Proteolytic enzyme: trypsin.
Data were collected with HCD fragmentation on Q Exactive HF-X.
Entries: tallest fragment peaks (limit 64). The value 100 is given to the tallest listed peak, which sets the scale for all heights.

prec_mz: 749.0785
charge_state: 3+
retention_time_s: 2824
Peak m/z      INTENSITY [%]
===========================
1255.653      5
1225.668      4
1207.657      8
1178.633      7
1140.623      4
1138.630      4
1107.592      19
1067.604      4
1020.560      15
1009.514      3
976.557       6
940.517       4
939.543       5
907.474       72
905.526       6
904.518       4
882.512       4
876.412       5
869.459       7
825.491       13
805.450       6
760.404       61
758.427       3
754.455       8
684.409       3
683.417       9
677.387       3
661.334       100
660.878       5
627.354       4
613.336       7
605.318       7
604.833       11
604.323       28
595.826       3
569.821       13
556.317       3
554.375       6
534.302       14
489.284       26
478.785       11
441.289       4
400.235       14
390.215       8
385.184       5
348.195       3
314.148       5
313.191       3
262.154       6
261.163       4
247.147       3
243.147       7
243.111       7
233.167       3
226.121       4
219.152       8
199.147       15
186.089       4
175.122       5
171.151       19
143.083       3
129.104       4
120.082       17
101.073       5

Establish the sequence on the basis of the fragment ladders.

Precursor m/z 749.0785, charge 3+, neutral mass 2244.214 Da.

The y series goes from the C-terminus, and its starting value is water plus a proton (19.018):
y1 175.122: +156.104 = R
y2 262.154: +87.032 = S
y3 390.215: +128.061 = Q
y4 489.284: +99.069 = V
y6 661.334: +172.050 = perhaps D + G (order unknown)
y7 760.404: +99.070 = V
y8 907.474: +147.070 = F
y9 1020.560: +113.086 = L/I
y10 1107.592: +87.032 = S
y11 1178.633: +71.041 = A
How far from the last y ion to MH+? 1066.59 = an open gap

b series read N-terminus first; origin at a proton (1.007):
b2 199.147: +198.140 = a mass that would fit V + V
b3 313.191: +114.044 = N
b4 441.289: +128.098 = K
b5 554.375: +113.086 = L/I
b6 683.417: +129.042 = E
b7 754.455: +71.038 = A
b8 825.491: +71.036 = A
b9 882.512: +57.021 = G
b10 939.543: +57.031 = G
b11 1067.604: +128.061 = Q
b12 1138.630: +71.026 = A
b13 1225.668: +87.038 = S

Putting the steps together: [198.140 Da]NKLEAAGGQASLFV[172.050 Da]VQSR. This is not a full sequence. L = Leu or Ile.

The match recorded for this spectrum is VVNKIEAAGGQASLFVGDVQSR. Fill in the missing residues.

198.140 = VV (calculated 198.137)
172.050 = GD (calculated 172.048)
Total: 2244.186 Da calculated, 2244.214 Da from the precursor.

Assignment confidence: 0.99
Peak identities: [(101.073, "Imm-Q"), (120.082, "Imm-F"), (143.083, "internal AA"), (171.151, "a2"), (175.122, "y1"), (186.089, "internal GQ"), (199.147, "b2"), (219.152, "internal FV-CO"), (233.167, "internal LF-CO"), (243.111, "internal GGQ"), (243.147, "internal NK"), (247.147, "internal FV"), (261.163, "internal LF"), (262.154, "y2"), (313.191, "b3"), (314.148, "internal AGGQ"), (348.195, "internal SLF"), (390.215, "y3"), (441.289, "b4"), (489.284, "y4"), (534.302, "b11^2"), (554.375, "b5"), (569.821, "b12^2"), (613.336, "b13^2"), (660.878, "b14-H2O^2"), (661.334, "y6"), (683.417, "b6"), (754.455, "b7"), (760.404, "y7"), (825.491, "b8"), (882.512, "b9"), (907.474, "y8"), (939.543, "b10"), (1020.560, "y9"), (1067.604, "b11"), (1107.592, "y10"), (1138.630, "b12"), (1178.633, "y11"), (1207.657, "b13-H2O"), (1225.668, "b13")]